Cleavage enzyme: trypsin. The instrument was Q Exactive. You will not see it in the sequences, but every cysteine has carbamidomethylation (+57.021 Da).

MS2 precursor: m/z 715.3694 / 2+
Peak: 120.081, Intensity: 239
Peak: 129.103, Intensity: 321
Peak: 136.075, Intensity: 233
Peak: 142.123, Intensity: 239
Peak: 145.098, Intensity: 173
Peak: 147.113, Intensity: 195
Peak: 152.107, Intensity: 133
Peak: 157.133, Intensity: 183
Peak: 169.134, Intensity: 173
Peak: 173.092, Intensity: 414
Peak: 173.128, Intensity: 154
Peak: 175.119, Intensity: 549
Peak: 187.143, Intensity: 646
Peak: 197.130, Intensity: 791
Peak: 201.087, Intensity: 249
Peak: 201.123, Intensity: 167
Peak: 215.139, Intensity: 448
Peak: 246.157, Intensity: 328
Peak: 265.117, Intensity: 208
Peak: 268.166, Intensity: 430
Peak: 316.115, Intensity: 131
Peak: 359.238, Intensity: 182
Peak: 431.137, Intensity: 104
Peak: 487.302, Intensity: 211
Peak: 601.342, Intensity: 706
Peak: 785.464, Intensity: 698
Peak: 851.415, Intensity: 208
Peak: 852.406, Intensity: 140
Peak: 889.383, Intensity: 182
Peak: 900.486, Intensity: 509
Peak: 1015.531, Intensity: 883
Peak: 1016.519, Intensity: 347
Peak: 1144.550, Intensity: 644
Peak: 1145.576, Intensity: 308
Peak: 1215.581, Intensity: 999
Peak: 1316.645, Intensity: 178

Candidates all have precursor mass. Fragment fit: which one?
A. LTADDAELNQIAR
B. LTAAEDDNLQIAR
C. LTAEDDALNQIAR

Option C: LTAEDDALNQIAR. Per candidate, the matched b and y ions number 9 for A, 8 for B and 12 for C.

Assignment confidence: confident
Identified fragments:
145.098 → internal TA-CO
173.092 → internal TA
175.119 → y(1)+
187.143 → a(2)+
197.130 → b(2)-H2O+
201.087 → internal AE
215.139 → b(2)+
246.157 → y(2)+
268.166 → b(3)-H2O+
316.115 → internal AED
359.238 → y(3)+
487.302 → y(4)+
601.342 → y(5)+
785.464 → y(7)+
900.486 → y(8)+
1015.531 → y(9)+
1144.550 → y(10)+
1215.581 → y(11)+
1316.645 → y(12)+